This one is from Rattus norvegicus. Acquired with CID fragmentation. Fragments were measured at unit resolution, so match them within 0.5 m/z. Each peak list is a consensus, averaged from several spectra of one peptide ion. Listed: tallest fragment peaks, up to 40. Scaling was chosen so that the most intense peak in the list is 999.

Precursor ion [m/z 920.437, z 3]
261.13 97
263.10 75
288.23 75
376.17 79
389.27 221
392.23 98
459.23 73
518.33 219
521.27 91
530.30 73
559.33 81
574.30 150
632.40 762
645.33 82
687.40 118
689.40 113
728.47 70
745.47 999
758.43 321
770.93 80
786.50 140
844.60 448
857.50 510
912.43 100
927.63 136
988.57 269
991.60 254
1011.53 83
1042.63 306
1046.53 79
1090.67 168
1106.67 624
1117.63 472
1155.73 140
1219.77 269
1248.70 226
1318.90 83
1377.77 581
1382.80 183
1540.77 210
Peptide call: APPTYDIVMEMEYLDM[Oxidation]VLNETLR, probability 99%
Modifications: oxidation on M16; Formula: C121H191N27O40S3; Protein match: Cytochrome P450 3A2 (Cyp3a2, P05183); Organism: Rattus norvegicus
Explained peaks: y6 = 745.47 | y5 = 632.40 | y9 = 1106.67 | b12 = 1377.77 | b8 = 857.50 | b10 = 1117.63 | y7 = 844.60 | b7 = 758.43 | y10 = 1219.77 | b9 = 988.57 | y8 = 991.60 | b11 = 1248.70 | y3 = 389.27 | y4 = 518.33 | b13 = 1540.77 | y11 = 1382.80 | b12²⁺ = 689.40 | b6 = 645.33 | b10²⁺ = 559.33 | b13²⁺ = 770.93 | y2 = 288.23 | b5 = 530.30 | y6-NH3 = 728.47